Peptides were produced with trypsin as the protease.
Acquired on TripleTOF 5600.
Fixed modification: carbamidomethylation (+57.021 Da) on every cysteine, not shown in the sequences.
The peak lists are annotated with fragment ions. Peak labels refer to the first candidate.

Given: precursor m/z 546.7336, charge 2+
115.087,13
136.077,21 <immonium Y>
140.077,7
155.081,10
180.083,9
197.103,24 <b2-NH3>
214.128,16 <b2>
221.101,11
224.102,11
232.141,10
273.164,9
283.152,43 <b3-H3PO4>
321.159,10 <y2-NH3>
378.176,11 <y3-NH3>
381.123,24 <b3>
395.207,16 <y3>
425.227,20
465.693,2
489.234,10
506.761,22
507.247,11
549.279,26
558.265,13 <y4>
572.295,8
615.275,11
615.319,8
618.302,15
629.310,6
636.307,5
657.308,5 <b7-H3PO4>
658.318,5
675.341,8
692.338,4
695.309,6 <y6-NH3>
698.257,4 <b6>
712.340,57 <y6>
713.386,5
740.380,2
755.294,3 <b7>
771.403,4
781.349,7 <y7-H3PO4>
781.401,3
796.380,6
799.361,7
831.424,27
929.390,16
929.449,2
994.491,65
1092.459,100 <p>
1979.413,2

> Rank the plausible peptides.
GRS(+79.97)PGYGRY
ID confidence: very high, 99%

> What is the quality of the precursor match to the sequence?
Error -2.1 ppm vs. calculated m/z 546.7348.

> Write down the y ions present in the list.
y3, y4 and y6.

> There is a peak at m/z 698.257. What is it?
m/z 698.257, ion b6, the first 6 residues (GRSPGY), charge 1+.

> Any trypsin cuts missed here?
Cleavage was missed after R2 and R8, for a total of 2.